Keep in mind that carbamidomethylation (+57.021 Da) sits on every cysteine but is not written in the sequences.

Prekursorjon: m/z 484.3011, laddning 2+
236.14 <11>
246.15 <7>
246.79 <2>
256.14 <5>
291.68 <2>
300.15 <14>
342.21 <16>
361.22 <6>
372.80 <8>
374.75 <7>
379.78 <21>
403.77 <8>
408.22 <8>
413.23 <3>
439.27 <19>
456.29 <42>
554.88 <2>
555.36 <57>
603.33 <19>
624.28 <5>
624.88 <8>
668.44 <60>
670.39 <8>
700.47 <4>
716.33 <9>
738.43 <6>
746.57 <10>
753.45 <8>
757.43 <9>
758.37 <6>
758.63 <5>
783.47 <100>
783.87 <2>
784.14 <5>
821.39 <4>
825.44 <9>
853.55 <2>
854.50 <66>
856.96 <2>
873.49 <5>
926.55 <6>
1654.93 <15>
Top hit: LADIVPLAR
Conf.: 99%
PTMs: none | Formula: C44H78N12O12 | Monoisotopic mass: 966.5862 Da | Precursor mass error: +1.5 ppm | Explained intensity: 63% | Backbone bonds with an ion: 6 of 8 | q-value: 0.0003 | Precursor neutral mass: 966.588 Da | Residues the ladder does not order: P6-L7, A8-R9
Peak labels:
246.15 y2
456.29 y4
555.36 y5
668.44 y6
783.47 y7
854.50 y8
300.15 b3
413.23 b4
342.21 y3-NH3
439.27 y4-NH3

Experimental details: Digestion of the proteins employed trypsin. Tandem mass spectra were obtained on timsTOF Pro.